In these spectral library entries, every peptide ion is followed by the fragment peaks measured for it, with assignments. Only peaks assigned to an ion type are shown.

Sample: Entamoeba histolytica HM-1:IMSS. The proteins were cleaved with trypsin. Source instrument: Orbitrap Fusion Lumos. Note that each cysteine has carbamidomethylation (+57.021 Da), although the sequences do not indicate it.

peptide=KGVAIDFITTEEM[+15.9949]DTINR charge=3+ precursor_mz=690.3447
- 731.41=100 = b7
- 844.49=53 = b8
- 618.32=50 = y5
- 894.40=40 = y7
- 503.29=40 = y4
- 584.34=36 = b6
- 765.36=35 = y6
- 830.40=33 = y7-CH4SO
- 289.16=30 = y2
- 701.36=27 = y6-CH4SO
- 175.12=24 = y1
- 469.31=24 = b5
- 959.44=23 = y8-CH4SO
- 402.25=22 = y3
- 1023.44=22 = y8
- 1161.54=19 = y10-CH4SO
- 1124.49=18 = y9
- 1060.49=17 = y9-CH4SO
- 927.53=16 = b9-H2O
- 945.54=16 = b9
- 1225.53=16 = y10
- 185.09=15 = TT-H2O internal
- 203.10=14 = TT internal
- 231.10=12 = TE internal
- 1028.58=9 = b10-H2O
- 157.10=8 = GV internal
- 876.39=8 = y7-H2O
- 356.23=8 = b4
- 1005.43=7 = y8-H2O
- 175.11=7 = TT-CO internal
- 473.28=7 = b9^2+
- 703.42=7 = a7
- 816.50=7 = a8
- 514.79=7 = b10-H2O^2+
- 215.14=7 = IT internal
- 383.18=7 = y6^2+
- 1175.63=7 = b11
Probability correct: 99%

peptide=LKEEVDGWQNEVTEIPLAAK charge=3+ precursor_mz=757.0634
- 499.32=100 = y5
- 842.50=80 = y8
- 159.09=44 = imm W
- 941.57=32 = y9
- 612.41=24 = y6
- 741.45=21 = y7
- 282.18=20 = PLA internal
- 957.47=17 = b8
- 289.19=17 = y3
- 201.12=16 = y2-NH3
- 244.09=15 = NE internal
- 353.22=14 = b3-H2O
- 231.10=14 = TE internal
- 226.08=13 = NE-H2O internal
- 218.15=12 = y2
- 599.34=11 = b5
- 242.19=11 = b2
- 1085.52=11 = b9
- 714.37=11 = b6
- 1184.66=10 = y11
- 371.23=9 = b3
- 211.14=8 = IP internal
- 183.15=8 = IP-CO internal
- 1070.61=8 = y10
- 771.39=8 = b7
- 1328.61=8 = b11
- 664.81=7 = b11^2+
- 216.10=7 = NE-CO internal
- 244.11=7 = GW internal
- 359.14=7 = DGW internal
- 1199.57=6 = b10
- 243.11=6 = QN internal
- 372.15=5 = QNE internal
- 203.10=5 = TE-CO internal
- 500.27=5 = b4
- 343.16=5 = NEV internal
- 259.09=4 = EE internal
- 344.18=4 = TEI internal
- 229.12=4 = EV internal
- 600.29=4 = b10^2+
- 358.16=4 = EEV internal
- 939.46=4 = b8-H2O
- 1311.59=4 = b11-NH3
- 486.26=4 = KEEV internal
- 1068.50=4 = b9-NH3
Probability correct: 99%

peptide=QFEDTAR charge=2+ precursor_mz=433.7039
- 591.27=100 = y5
- 424.70=92 = parent-H2O^2+
- 462.23=74 = y4
- 347.20=70 = y3
- 120.08=64 = imm F
- 175.12=63 = y1
- 102.05=59 = imm E
- 573.26=43 = y5-H2O
- 738.34=24 = y6
- 246.16=21 = y2
- 259.11=21 = b2-NH3
- 101.07=19 = a1
- 258.12=15 = b2-H2O
- 502.19=13 = b4-H2O
- 248.14=13 = a2
- 112.09=10 = imm R-NH3
- 158.09=9 = y1-NH3
- 444.22=9 = y4-H2O
- 329.19=8 = y3-H2O
- 229.13=7 = y2-NH3
Probability correct: 99%

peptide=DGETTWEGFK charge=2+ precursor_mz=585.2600
- 129.10=100 = y1-H2O
- 868.42=96 = y7
- 147.11=73 = y1
- 767.37=61 = y6
- 666.32=59 = y5
- 173.06=55 = b2
- 130.09=47 = y1-NH3
- 351.20=45 = y3
- 145.06=36 = a2
- 480.25=36 = y4
- 302.10=29 = b3
- 462.23=20 = y4-H2O
- 159.09=17 = imm W
- 284.09=14 = b3-H2O
- 997.46=13 = y8
- 294.18=12 = y2
Probability correct: 99%